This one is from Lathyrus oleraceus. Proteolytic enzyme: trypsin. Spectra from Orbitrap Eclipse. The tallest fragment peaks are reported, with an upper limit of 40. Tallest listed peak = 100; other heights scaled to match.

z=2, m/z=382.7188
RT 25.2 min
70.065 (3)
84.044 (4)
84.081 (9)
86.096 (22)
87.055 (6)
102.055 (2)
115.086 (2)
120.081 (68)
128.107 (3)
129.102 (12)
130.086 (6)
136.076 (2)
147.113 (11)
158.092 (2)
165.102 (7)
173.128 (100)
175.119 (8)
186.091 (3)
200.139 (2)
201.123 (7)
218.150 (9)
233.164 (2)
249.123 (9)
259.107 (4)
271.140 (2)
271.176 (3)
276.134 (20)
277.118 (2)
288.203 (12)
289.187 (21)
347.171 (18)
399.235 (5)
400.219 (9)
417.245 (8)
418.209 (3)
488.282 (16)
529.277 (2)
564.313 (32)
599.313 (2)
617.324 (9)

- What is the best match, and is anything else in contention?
  SLFQAAK - 99%

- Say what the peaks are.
  84.04 immonium Q-NH3 | 84.08 immonium K-NH3 | 86.10 immonium L/I | 120.08 immonium F | 129.10 y1-H2O | 130.09 y1-NH3 | 147.11 y1 | 173.13 a2 | 200.14 y2-H2O | 201.12 b2 | 218.15 y2 | 271.14 internal-QAA | 271.18 y3-H2O | 276.13 internal-FQ | 289.19 y3 | 347.17 internal-FQA | 399.24 y4-H2O | 400.22 y4-NH3 | 417.25 y4 | 418.21 internal-FQAA | 529.28 b5-H2O | 564.31 y5

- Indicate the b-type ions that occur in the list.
  b2.

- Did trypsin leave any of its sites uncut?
  No, none.